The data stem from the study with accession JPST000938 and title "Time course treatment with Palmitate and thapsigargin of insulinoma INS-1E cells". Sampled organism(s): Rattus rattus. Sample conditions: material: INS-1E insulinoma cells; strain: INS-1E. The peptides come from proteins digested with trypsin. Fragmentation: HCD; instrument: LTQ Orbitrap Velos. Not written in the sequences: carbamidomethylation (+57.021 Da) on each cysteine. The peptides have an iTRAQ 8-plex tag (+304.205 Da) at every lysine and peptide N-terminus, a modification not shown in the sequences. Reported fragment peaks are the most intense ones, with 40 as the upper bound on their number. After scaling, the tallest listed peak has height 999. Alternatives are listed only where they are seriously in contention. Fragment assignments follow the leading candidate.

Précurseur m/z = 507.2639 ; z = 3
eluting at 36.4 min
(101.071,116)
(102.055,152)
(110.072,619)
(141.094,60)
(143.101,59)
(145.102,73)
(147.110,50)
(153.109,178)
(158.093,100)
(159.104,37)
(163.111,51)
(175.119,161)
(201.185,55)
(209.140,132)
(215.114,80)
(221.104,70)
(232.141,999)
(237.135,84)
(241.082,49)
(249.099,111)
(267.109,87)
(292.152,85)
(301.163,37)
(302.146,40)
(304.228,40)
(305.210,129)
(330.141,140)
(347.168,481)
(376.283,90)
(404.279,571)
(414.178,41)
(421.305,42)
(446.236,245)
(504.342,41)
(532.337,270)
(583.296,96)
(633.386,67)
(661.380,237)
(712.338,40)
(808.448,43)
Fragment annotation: [(175.119, "y1 +R"), (232.141, "y2 +G"), (347.168, "y3 +N(deam)"), (446.236, "y4 +V"), (583.296, "y5 +H"), (292.152, "y5++"), (712.338, "y6 +E"), (404.279, "b1 +V"), (532.337, "b2 +Q"), (661.380, "b3 +E"), (808.448, "b4 +F"), (158.093, "y1-NH3"), (215.114, "y2-NH3"), (330.141, "y3-NH3"), (376.283, "a1"), (504.342, "a2"), (633.386, "a3"), (209.140, "internal HV-CO"), (237.135, "internal HV"), (249.099, "internal EH-H2O"), (267.109, "internal EH"), (414.178, "internal FEH"), (101.071, "imm Q"), (102.055, "imm E"), (110.072, "imm H"), (305.210, "intact tag")]
Call: VQEFEHVN(deam)GR
Probability: 0.99
Alternative assignments: none found
Mods: deamidation on N8 | Chemical formula: C59[13C]7H102N19[15N]O21 | Share of listed intensity explained: 86% | Bonds covered: 9 of 9 | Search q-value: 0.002 | Protein: Chromodomain-helicase-DNA-binding protein 4 (Chd4, E9PU01) | Protein positions: 1506-1515 | Observed mass: 1518.770 Da | Order taken from the database: none